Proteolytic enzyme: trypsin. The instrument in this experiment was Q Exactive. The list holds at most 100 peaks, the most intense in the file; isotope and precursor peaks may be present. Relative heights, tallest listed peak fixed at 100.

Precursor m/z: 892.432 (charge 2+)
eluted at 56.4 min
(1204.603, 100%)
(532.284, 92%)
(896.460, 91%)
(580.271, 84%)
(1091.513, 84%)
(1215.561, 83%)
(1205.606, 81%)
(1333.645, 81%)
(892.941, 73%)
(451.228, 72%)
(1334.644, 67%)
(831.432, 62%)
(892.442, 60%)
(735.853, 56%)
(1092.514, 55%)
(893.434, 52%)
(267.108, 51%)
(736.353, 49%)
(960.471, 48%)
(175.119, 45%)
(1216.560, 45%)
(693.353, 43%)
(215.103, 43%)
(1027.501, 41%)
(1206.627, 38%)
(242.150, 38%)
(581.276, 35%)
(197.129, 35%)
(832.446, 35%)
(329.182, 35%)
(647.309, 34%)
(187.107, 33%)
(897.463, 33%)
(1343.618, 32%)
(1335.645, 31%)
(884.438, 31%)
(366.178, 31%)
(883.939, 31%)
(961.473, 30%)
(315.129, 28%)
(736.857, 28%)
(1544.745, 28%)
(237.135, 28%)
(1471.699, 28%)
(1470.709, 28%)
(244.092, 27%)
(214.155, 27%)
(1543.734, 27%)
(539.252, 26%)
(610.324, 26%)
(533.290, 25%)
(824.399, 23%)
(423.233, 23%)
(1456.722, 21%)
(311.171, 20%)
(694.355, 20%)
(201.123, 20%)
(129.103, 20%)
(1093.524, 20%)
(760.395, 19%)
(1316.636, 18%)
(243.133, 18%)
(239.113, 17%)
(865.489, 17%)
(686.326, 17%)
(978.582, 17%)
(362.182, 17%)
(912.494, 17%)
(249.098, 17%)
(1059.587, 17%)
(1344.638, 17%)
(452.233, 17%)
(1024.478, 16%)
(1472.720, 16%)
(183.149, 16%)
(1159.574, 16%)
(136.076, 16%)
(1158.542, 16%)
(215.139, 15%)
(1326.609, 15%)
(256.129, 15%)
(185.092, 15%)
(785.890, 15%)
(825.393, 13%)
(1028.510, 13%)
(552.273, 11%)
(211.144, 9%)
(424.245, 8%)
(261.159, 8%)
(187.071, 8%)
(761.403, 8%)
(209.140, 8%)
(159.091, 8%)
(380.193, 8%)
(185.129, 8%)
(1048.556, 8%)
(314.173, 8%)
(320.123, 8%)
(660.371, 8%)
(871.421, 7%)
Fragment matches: y1 +R = 175.119; y4 +TQQ = 532.284; y5 +D = 647.309; y6 +L = 760.395; y7 +A = 831.432; y8 +E = 960.471; y9 +M = 1091.513; y10 +L = 1204.603; y11 +E = 1333.645; y12 +H = 1470.709; y12 2+ = 735.853; b2 +DV = 215.103; b3 +V = 314.173; b4 +H = 451.228; b5 +E = 580.271; b6 +L = 693.353; b7 +M = 824.399; b9 +EA = 1024.478; a2 = 187.107; a4 = 423.233; precursor 2+ = 892.442; internal AL = 185.129; internal VH-CO = 209.140; internal EL-CO = 215.139; internal VH = 237.135; internal HE-CO = 239.113; internal EL = 243.133; internal HE-H2O = 249.098; internal HE = 267.108; internal HEL-H2O = 362.182; internal VHE = 366.178; internal HEL = 380.193; b4 isotope = 452.233; y4 isotope = 533.290; b5 isotope = 581.276; b6 isotope = 694.355; y12 2+ isotope = 736.353; y12 2+ 2nd isotope = 736.857; y6 isotope = 761.403; precursor 2+ isotope = 892.941; y8 isotope = 961.473; y9 isotope = 1092.514; y9 2nd isotope = 1093.524; y10 isotope = 1205.606; y11 isotope = 1334.644; y11 2nd isotope = 1335.645
Interpretation: DVVHELMEALDTQQR
Estimated confidence: very high
Mods: none; Theoretical neutral mass: 1782.8570 Da; Bond coverage: 11 of 14; Stretches of unproven order: D1-V2, T12-Q14